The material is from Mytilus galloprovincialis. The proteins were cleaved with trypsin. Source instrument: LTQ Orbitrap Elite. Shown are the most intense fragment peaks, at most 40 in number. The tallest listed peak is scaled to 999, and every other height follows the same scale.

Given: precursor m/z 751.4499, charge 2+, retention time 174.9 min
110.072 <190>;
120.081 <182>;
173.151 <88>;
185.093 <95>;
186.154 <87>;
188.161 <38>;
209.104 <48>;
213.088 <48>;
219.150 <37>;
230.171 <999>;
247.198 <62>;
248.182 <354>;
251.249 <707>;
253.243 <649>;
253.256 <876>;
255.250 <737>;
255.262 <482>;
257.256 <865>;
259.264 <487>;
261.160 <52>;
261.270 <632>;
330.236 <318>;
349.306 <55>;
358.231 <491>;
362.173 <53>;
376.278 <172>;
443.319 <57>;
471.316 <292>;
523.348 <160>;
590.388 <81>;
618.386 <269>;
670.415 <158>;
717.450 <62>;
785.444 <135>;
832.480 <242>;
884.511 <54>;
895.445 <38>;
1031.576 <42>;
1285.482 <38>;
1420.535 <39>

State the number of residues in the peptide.
It contains 8 residues.

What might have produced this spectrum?
* [TMT6plex]-QLFVDFFK[TMT6plex] (confidence 0.99)

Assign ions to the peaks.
[(376.278, "y1"), (523.348, "y2"), (670.415, "y3"), (785.444, "y4"), (884.511, "y5"), (1031.576, "y6"), (358.231, "b1"), (471.316, "b2"), (618.386, "b3"), (717.450, "b4"), (832.480, "b5"), (330.236, "a1"), (443.319, "a2"), (590.388, "a3"), (362.173, "int(FVD)"), (120.081, "immonium F"), (230.171, "tag ion")]